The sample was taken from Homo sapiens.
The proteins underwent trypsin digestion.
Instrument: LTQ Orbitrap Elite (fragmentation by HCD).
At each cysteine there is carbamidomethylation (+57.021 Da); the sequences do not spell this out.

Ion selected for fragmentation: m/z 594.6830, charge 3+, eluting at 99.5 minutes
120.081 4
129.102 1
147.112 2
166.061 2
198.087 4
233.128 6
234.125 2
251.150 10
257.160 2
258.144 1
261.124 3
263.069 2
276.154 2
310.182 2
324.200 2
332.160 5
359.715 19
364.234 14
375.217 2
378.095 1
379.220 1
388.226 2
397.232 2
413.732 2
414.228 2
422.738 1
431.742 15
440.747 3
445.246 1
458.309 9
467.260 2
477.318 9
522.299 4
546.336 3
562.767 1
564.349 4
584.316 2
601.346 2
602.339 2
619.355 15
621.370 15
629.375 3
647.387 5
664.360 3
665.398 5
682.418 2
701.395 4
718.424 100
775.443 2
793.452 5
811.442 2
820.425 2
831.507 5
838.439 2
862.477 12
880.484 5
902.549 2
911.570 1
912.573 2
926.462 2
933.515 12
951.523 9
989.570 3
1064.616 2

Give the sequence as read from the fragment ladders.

From precursor m/z 594.6830 and charge 3+, the neutral mass comes to 1781.027 Da.

From a start of water plus a proton (19.018), the y ions read from the C-terminal end:
y? 458.309: +439.291 = unidentified residues
y? 621.370: +163.061 = Y
y? 718.424: +97.054 = P
y? 831.507: +113.083 = L/I
y? 902.549: +71.042 = A
y? 989.570: +87.021 = S
Difference between MH+ and the last y ion: 792.46 = unidentified residues

From a start of one proton (1.007), the b ions read from the N-terminal end:
b2 251.150: +250.143 = a mass that would fit H + L/I
b3 364.234: +113.084 = L/I
b4 477.318: +113.084 = L/I
b5 564.349: +87.031 = S
b6 665.398: +101.049 = T
b7 793.452: +128.054 = Q
b8 880.484: +87.032 = S
b9 951.523: +71.039 = A
b10 1064.616: +113.093 = L/I

So far the sequence reads [250.143]LLSTQSALPY[439.291], with masses in place of the unread parts. I and L are not distinguished.

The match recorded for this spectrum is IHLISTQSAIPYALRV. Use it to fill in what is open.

IH weighs 250.143, for the gap of 250.143.
ALRV weighs 439.291, for the gap of 439.291.
Calculated mass 1781.020 Da; observed 1781.027 Da.

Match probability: 0.99
Peak assignments: 458.309 is y4, 621.370 is y5, 718.424 is y6, 359.715 is y6++, 831.507 is y7, 902.549 is y8, 989.570 is y9, 251.150 is b2, 364.234 is b3, 477.318 is b4, 564.349 is b5, 665.398 is b6, 793.452 is b7, 397.232 is b7++, 880.484 is b8, 440.747 is b8++, 951.523 is b9, 1064.616 is b10, 257.160 is y2-NH3, 701.395 is y6-NH3, 546.336 is b5-H2O, 647.387 is b6-H2O, 324.200 is b6-H2O++, 775.443 is b7-H2O, 388.226 is b7-H2O++, 862.477 is b8-H2O, 431.742 is b8-H2O++, 933.515 is b9-H2O, 467.260 is b9-H2O++, 233.128 is internal-PY-CO, 261.124 is internal-PY, 332.160 is internal-PYA, 445.246 is internal-AIPY, 601.346 is internal-PYALR